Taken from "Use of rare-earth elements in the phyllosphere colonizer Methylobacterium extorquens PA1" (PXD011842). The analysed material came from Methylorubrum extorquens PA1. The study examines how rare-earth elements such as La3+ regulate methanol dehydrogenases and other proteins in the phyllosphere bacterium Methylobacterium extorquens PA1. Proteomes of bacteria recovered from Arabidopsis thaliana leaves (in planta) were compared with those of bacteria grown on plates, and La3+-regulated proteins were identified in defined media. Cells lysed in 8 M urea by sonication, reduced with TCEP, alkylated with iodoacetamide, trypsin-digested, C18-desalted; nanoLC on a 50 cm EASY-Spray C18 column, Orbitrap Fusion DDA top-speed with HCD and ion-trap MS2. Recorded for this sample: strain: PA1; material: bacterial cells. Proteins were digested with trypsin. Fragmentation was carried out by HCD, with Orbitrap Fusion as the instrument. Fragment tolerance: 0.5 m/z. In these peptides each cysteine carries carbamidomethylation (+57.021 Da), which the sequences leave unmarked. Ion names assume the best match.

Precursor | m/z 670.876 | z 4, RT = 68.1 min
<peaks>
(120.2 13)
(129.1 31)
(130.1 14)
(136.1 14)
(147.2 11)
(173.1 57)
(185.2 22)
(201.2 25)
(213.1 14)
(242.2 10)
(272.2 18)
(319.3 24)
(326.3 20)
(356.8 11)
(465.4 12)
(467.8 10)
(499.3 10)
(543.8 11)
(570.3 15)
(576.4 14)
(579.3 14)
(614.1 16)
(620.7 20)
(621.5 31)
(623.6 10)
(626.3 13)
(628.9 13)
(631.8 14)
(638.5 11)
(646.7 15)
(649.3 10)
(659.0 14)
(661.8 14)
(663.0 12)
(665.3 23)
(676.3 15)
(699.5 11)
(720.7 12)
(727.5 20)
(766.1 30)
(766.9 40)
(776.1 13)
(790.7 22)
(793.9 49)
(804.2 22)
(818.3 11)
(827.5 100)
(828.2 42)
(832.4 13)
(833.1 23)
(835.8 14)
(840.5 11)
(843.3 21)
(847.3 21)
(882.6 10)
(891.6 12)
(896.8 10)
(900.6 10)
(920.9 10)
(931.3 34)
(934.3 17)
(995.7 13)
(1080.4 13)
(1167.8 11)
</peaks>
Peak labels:
- y23 3+, 827.5
- a2, 173.1
- y17 2+, 931.3
- y1-H2O, 129.1
- y17 3+, 621.5
- b2, 201.2
- y15 2+, 833.1
- b3, 272.2
- b17 2+, 934.3
- y6, 570.3
- b6, 579.3
- Imm-Y, 136.1
- y20 2+, 1080.4
- Imm-F, 120.2
- y20 3+, 720.7
- y7, 699.5
- y1, 147.2
- y5, 499.3
- y16 2+, 882.6
- b13 3+, 467.8
- b9-NH3, 900.6
- y2-H2O, 242.2
Best match: SIALHGIKPVIDRVYGFDEAPAALK - 99%
Modifications: none
Elemental formula: C124H198N32O34
Calculated monoisotopic mass: 2679.4748 Da
Intensity explained: 40%
Bond coverage: 13 of 24
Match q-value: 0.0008
Observed mass: 2679.475 Da
Order not shown by the fragments: S1-I2, L4-H5, I7-K8, I11-R13, V14-F17, P21-L24